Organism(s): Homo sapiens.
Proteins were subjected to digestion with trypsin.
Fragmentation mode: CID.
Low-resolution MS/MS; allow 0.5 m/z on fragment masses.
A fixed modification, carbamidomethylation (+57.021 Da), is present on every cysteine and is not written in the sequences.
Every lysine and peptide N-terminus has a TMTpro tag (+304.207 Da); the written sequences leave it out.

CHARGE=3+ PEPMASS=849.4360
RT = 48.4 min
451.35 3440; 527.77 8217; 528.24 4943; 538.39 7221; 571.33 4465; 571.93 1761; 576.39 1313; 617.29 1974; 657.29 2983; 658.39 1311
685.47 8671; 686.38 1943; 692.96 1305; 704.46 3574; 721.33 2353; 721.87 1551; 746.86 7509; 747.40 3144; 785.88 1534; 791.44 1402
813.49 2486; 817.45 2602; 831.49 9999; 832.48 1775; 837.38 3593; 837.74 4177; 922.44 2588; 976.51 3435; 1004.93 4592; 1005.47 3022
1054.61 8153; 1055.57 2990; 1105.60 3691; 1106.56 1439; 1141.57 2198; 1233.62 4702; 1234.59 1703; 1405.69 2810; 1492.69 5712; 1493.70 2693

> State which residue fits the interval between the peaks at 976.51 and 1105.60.
Subtraction gives 129.09, which matches the residue mass of glutamate (E) (129.04).

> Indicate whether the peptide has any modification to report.
None to report.

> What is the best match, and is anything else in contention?
ASLQSGQEGAGDSPGSQFSK - near certain

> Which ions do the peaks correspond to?
y1 +K (451.35), y2 +S (538.39), y3 +F (685.47), y4 +Q (813.49), y7 +PGS (1054.61), y7(2+) (527.77), y8 +S (1141.57), y8(2+) (571.33), y10(2+) +GD (657.29), y11(2+) +A (692.96), y12(2+) +G (721.33), y13(2+) +E (785.88), b3 +ASL (576.39), b4 +Q (704.46), b5 +S (791.44), b7 +GQ (976.51), b8 +E (1105.60), b10 +GA (1233.62), b10(2+) (617.29), b12 +GD (1405.69), b13 +S (1492.69), b13(2+) (746.86), b18(2+) (1004.93), b6-17 (831.49), y16(2+) or b17-18(2+) (922.44), y3 isotope (686.38), b6-17 isotope (832.48), y7 isotope (1055.57), b8 isotope (1106.56), b10 isotope (1234.59), b13 isotope (1493.70)

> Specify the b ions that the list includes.
b3, b4, b5, b7, b8, b10, b12, b13 and b18.

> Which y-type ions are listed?
y1, y2, y3, y4, y7, y8, y10, y11, y12 and y13.

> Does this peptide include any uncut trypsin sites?
None.